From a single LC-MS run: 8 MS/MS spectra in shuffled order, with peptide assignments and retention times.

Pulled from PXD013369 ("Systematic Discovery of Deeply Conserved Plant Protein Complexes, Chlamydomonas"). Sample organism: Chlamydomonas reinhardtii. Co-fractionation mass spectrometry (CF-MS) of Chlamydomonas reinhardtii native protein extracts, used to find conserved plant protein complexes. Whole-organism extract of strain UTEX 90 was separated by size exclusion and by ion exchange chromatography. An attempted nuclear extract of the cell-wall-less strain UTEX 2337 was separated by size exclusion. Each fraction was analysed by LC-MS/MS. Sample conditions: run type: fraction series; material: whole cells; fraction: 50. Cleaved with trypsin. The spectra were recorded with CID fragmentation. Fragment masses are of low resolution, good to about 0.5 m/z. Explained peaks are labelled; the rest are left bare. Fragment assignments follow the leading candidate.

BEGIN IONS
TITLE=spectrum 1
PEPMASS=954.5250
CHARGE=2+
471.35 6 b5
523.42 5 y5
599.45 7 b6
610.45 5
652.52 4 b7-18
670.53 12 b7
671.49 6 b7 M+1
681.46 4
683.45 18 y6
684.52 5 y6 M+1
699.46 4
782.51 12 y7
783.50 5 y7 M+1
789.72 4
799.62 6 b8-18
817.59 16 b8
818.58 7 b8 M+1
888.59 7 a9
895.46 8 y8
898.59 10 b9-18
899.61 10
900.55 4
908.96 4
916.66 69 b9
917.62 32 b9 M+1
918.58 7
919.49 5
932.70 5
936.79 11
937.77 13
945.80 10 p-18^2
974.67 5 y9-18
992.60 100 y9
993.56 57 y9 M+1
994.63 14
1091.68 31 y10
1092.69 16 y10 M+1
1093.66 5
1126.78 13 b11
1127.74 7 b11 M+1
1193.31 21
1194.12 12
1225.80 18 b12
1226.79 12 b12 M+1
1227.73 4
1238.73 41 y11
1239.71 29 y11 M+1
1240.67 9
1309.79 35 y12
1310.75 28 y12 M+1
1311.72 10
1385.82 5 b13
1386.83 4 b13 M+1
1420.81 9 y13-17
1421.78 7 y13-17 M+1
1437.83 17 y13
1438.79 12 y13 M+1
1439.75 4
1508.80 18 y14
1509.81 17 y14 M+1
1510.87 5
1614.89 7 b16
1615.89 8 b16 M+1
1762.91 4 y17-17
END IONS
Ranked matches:
#1 KGTIAQAFVPIVC[Carbamidomethyl]GTAFK (99%)
RT (min): 50.4

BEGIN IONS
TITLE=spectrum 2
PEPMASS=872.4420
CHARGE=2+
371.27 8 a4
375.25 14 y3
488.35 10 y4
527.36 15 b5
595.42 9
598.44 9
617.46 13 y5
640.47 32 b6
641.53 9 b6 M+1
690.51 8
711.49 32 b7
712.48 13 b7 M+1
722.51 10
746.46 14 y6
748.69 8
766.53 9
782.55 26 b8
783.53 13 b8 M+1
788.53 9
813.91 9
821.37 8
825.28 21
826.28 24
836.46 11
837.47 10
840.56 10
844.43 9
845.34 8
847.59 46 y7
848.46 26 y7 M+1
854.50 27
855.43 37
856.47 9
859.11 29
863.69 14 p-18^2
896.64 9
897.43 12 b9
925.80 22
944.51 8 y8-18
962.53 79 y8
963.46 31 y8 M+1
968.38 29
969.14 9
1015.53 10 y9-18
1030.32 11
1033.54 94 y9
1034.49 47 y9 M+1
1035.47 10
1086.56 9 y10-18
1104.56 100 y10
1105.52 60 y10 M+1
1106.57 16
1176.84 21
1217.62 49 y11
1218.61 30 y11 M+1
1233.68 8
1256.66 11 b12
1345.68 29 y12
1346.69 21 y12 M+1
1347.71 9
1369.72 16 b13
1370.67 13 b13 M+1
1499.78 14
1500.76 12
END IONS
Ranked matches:
#1 LADVQLAADTEEIEAR (99%)
RT (min): 46.3

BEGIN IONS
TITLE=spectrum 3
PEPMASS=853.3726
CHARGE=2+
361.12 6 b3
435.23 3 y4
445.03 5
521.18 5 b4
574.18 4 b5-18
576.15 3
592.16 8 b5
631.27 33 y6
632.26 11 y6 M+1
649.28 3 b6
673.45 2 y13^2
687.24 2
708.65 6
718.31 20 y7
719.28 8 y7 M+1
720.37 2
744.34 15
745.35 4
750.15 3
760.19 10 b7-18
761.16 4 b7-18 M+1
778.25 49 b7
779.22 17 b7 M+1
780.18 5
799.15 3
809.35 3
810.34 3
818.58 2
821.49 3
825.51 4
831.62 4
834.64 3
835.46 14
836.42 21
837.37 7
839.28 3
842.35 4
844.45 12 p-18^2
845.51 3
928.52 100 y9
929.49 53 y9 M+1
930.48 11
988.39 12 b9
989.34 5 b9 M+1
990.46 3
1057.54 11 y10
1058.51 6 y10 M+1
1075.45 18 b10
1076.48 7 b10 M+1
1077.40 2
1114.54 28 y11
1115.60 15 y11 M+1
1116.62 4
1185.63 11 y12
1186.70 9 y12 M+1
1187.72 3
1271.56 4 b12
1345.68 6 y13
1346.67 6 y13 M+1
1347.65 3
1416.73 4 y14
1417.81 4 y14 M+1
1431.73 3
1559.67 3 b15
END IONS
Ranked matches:
#1 C[Carbamidomethyl]EAC[Carbamidomethyl]AGEPLSPVC[Carbamidomethyl]GAK (99%)
RT (min): 29.8

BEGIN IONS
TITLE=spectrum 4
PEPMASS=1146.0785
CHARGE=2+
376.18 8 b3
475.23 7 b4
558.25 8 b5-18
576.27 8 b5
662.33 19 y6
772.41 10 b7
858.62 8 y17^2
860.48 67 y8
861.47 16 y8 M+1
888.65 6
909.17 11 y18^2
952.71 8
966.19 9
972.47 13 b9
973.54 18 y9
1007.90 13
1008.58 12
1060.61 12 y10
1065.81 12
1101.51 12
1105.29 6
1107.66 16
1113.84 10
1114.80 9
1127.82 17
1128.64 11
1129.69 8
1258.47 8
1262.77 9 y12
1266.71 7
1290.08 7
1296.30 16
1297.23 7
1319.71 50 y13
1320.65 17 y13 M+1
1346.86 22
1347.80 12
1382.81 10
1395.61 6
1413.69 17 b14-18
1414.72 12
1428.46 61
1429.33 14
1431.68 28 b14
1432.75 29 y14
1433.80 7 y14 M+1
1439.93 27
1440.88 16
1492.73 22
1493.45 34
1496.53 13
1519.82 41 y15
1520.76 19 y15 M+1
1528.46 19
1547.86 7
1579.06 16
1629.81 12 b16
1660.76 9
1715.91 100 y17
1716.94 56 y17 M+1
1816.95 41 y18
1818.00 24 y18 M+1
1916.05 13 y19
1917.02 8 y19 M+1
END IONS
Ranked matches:
#1 M[Oxidation]EVVTPVSLGDSSLPTPAEAFK (99%)
RT (min): 53.3

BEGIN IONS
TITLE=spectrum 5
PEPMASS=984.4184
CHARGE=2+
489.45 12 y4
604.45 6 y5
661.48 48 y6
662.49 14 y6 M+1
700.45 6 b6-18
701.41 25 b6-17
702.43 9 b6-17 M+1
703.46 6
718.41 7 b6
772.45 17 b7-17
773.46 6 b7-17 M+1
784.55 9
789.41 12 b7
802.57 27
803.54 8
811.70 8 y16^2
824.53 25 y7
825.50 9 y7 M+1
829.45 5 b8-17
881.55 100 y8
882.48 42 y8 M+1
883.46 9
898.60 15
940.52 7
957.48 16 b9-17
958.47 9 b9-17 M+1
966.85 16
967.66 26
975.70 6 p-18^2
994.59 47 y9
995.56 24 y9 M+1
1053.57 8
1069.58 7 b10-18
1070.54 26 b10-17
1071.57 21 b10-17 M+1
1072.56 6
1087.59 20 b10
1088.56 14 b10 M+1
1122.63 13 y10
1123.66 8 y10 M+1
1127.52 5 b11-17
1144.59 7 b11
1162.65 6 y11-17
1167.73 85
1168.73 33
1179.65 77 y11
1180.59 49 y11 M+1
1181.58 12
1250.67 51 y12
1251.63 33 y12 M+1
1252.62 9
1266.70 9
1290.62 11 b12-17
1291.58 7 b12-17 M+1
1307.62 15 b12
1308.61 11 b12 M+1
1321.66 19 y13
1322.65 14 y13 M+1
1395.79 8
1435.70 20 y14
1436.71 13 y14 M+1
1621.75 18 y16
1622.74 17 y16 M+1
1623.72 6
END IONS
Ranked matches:
#1 C[Carbamidomethyl]WGENAAGQLGYGDENAR (99%)
RT (min): 40.7

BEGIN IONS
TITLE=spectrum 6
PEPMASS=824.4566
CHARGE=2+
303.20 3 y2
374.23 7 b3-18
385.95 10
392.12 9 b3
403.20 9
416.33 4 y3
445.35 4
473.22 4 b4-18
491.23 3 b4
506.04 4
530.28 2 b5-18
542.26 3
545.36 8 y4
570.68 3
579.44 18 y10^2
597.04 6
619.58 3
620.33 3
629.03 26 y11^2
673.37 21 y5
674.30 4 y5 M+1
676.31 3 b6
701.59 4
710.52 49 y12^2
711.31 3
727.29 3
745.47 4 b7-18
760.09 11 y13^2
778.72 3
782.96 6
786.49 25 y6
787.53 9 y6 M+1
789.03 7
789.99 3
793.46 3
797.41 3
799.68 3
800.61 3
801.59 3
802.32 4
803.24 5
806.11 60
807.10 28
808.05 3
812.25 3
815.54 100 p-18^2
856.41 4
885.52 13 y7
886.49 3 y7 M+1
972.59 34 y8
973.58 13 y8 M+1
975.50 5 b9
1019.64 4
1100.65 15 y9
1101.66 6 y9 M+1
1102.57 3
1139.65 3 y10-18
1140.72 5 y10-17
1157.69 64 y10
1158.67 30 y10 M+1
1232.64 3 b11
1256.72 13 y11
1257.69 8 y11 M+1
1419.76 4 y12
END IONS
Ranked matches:
#1 EVYVGQSVIQELKR (99%)
RT (min): 44.2

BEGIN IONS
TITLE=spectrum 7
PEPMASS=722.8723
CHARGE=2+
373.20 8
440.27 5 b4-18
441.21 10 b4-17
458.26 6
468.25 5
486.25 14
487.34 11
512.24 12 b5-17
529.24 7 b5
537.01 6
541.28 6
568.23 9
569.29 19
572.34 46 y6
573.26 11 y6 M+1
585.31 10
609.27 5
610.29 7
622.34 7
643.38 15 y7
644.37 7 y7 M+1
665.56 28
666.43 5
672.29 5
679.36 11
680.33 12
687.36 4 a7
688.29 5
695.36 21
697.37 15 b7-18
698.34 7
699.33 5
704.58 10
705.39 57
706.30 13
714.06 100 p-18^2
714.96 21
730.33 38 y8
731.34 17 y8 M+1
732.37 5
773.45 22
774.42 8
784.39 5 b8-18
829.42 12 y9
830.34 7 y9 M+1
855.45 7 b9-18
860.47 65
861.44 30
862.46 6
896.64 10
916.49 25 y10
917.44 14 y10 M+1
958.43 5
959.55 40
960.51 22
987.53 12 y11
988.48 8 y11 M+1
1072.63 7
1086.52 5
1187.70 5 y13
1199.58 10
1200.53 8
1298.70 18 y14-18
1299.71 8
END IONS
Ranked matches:
#1 QESLASVSAPAAASR (99%)
RT (min): 29.7

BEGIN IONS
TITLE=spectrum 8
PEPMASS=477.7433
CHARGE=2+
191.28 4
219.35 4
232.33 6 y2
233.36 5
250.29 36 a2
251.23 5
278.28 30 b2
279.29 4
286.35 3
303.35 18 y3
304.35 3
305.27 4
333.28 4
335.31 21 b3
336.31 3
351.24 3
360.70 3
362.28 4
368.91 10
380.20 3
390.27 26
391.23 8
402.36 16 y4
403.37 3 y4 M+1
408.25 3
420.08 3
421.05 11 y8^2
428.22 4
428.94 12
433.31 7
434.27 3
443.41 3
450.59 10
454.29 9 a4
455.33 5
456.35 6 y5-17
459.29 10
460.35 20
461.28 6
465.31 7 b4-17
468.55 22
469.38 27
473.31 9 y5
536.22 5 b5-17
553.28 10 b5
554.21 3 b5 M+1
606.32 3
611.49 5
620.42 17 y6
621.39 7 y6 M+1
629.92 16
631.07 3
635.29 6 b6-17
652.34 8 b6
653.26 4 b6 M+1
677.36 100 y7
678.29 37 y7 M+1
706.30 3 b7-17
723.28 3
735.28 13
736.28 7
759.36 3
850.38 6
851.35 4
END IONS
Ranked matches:
#1 NYGFAVAGR (99%)
RT (min): 31.5